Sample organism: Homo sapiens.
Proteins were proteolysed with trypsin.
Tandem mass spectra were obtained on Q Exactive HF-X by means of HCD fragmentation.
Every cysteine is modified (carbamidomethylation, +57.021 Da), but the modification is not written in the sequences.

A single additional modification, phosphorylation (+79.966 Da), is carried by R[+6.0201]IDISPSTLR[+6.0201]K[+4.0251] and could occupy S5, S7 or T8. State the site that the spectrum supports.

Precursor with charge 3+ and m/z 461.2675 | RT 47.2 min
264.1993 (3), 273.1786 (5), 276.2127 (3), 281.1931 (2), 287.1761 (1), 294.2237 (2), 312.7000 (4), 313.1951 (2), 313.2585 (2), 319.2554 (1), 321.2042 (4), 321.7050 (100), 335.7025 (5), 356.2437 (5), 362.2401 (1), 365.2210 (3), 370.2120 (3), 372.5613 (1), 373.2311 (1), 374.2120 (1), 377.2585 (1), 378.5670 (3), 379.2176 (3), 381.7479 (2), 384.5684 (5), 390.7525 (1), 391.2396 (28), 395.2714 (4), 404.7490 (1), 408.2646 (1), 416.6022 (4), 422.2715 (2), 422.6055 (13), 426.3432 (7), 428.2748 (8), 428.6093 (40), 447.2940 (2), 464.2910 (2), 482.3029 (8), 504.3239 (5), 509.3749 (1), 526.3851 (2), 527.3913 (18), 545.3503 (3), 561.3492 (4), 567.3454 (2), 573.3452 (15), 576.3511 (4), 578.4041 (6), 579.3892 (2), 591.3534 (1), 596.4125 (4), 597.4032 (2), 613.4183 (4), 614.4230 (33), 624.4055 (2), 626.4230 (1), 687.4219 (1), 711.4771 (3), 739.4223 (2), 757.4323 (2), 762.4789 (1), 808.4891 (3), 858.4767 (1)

S5 fits y6²⁺ at 356.2437, y5 at 614.4230 and y6 at 711.4771; the alternative, S7, fails to. Putting the modification on S5 matches y6²⁺ at 356.2437, y4 at 527.3913 and y5 at 614.4230; putting it on T8 does not. Modification site S5, peptide R[+6.0201]IDIS[+79.9663]PSTLR[+6.0201]K[+4.0251].

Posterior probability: 99%
Explained peaks: 428.61 parent-H3PO4³⁺; 614.42 y5; 391.24 b3; 527.39 y4; 573.35 b5-H3PO4; 426.34 y3; 356.24 y6²⁺; 504.32 b4; 335.70 b6-H3PO4²⁺; 596.41 y5-H2O; 561.35 y10-H3PO4²⁺; 379.22 b7-H3PO4²⁺; 264.20 y4²⁺; 276.21 b2; 711.48 y6; 447.29 y8-H3PO4²⁺; 464.29 internal STLR[+6.0201]; 757.43 b7-H3PO4; 313.26 y2; 567.35 b10-H3PO4²⁺; 377.26 internal TLR[+6.0201]; 373.23 b3-H2O; 374.21 b3-NH3; 287.18 b5-H3PO4²⁺; 858.48 b8-H3PO4; 390.75 y7-H3PO4²⁺